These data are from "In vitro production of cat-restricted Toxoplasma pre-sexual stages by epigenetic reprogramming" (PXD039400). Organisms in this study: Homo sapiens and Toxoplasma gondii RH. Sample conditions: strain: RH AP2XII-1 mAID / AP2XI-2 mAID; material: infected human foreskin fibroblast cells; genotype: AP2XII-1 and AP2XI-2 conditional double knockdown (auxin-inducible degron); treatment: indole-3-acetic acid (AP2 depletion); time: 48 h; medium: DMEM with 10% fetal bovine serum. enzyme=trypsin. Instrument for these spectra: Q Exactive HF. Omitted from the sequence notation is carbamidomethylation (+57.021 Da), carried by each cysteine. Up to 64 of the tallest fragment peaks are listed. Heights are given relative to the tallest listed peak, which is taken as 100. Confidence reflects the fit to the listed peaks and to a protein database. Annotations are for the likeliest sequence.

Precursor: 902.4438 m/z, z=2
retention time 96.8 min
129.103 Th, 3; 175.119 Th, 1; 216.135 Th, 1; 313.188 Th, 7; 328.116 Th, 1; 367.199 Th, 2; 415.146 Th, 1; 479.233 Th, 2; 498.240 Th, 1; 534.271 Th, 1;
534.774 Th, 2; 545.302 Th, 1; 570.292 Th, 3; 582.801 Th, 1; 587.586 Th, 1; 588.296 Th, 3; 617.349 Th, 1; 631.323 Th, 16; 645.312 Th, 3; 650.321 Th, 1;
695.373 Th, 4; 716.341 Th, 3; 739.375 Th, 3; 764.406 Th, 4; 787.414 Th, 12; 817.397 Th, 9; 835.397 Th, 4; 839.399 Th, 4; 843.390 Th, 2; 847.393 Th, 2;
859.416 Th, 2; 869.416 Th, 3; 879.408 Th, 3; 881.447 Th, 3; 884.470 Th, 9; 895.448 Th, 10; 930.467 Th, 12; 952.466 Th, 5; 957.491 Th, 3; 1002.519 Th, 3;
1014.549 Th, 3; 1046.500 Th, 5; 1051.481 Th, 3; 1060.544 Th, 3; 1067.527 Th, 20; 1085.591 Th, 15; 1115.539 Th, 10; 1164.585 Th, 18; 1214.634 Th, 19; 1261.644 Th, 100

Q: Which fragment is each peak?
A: y3 +GYK 367.199, y4 +M 498.240, y5 +F 645.312, y6 +A 716.341, y7 +T 817.397, y8 +L 930.467, y9 +H 1067.527, y9^2 534.271, y10 +P 1164.585, y10^2 582.801, y11 +P 1261.644, y11^2 631.323, y12^2 +K 695.373, y14^2 +PS 787.414, b3 +DDP 328.116, b4 +S 415.146, y1-18 129.103, internal SK 216.135, internal PSK 313.188

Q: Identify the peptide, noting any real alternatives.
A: DDPSKPPHLTAFMGYK
Confidence: 99%